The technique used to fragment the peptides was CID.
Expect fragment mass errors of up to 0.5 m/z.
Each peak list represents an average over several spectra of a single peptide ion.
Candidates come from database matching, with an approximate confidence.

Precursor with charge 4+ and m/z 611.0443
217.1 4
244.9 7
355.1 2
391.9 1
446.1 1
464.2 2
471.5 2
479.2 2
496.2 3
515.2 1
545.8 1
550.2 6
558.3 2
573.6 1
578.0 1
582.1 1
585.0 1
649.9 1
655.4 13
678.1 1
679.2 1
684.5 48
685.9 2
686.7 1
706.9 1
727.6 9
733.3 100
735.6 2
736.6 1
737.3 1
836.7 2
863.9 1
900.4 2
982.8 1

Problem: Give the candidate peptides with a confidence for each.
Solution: DEFSYQEMIAHLALNSHPNPK (very high, 99%)

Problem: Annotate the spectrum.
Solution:
| m/z | ion |
|---|---|
| 217.1 | a2 |
| 244.9 | b2 |
| 558.3 | y15³⁺ |
| 655.4 | y17³⁺ |
| 684.5 | y18³⁺ |

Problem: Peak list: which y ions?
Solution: y15, y17 and y18.

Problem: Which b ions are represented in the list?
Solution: b2.